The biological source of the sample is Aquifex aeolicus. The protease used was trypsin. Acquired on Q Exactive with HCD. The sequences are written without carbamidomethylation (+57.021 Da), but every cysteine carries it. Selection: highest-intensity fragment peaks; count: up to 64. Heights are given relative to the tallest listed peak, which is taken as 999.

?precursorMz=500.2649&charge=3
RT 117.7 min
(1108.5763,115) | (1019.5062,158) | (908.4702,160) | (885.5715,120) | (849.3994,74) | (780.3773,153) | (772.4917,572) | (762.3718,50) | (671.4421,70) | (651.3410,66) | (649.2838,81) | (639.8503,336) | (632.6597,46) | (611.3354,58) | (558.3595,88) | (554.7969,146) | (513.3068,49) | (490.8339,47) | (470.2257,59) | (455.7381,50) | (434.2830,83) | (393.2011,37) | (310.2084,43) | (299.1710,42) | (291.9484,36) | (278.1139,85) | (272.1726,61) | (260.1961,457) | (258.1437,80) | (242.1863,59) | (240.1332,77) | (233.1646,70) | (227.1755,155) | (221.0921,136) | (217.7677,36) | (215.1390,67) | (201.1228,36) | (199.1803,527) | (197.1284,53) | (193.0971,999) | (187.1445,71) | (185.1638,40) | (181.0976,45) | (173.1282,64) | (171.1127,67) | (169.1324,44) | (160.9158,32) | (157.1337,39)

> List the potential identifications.
  GYGISLKEFEDIK | 99%

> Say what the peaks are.
260.1961 y2 | 651.3410 y5 | 780.3773 y6 | 908.4702 y7 | 1108.5763 y9 | 554.7969 y9++ | 611.3354 y10++ | 639.8503 y11++ | 221.0921 b2 | 278.1139 b3 | 242.1863 y2-H2O | 762.3718 y6-H2O | 193.0971 a2 | 171.1127 int. GI | 173.1282 int. IS-CO | 201.1228 int. IS | 240.1332 int. KE-H2O | 258.1437 int. KE
Probably mixed in: LLTINLALK (2+), giving 227.1755 b2 | 558.3595 y5 | 671.4421 y6 | 772.4917 y7 | 885.5715 y8